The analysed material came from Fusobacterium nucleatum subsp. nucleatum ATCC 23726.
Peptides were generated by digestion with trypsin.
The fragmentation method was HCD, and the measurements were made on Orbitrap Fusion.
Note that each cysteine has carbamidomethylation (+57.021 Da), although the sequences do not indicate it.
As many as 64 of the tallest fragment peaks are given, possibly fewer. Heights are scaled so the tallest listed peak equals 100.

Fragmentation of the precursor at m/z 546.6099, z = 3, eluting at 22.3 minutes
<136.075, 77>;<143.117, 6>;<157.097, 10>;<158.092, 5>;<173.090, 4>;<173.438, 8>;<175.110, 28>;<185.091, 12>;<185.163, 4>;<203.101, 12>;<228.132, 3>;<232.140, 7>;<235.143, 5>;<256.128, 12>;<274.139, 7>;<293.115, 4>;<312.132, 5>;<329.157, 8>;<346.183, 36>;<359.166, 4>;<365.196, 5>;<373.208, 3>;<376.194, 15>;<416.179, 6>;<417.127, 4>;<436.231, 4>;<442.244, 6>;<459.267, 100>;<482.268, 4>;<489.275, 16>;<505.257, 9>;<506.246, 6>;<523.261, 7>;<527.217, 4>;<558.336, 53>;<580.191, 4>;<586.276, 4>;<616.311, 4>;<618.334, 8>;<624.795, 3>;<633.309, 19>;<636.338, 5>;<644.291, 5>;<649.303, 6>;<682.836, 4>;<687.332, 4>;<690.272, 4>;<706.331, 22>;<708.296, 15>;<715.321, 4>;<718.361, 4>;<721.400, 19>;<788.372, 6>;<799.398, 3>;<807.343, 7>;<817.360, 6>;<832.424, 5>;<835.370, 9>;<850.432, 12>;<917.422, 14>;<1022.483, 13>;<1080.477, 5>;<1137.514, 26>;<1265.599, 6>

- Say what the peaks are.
  459.267 -> y4 | 136.075 -> immonium Y | 558.336 -> y5 | 346.183 -> y3 | 175.110 -> a2 | 1137.514 -> y10 | 633.309 -> y11 2+ | 721.400 -> y6 | 917.422 -> b9 | 1022.483 -> y9 | 850.432 -> y7 | 185.091 -> b2-H2O | 203.101 -> b2 | 256.128 -> b3-H2O | 329.157 -> y3-NH3 | 232.140 -> y2 | 274.139 -> b3 | 1265.599 -> y11 | 416.179 -> int(KDGD) | 788.372 -> b8 | 442.244 -> y4-NH3 | 1080.477 -> b10 | 158.092 -> y1-NH3 | 832.424 -> y7-H2O | 718.361 -> y13 2+ | 682.836 -> y12 2+ | 293.115 -> int(EY) | 417.127 -> int(DGDE) | 173.090 -> int(TA) | 624.795 -> y11-NH3 2+ | 373.208 -> b4

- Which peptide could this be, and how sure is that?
  1. TTAVKDGDEYVLNGR (99%)
Probably mixed in: LNHASIYEGCINSR/3 at m/z 545.26, with 228.132 -> b2 | 376.194 -> y3 | 436.231 -> b4 | 489.275 -> y4 | 523.261 -> b5 | 649.303 -> y5 | 706.331 -> y6 | 835.370 -> y7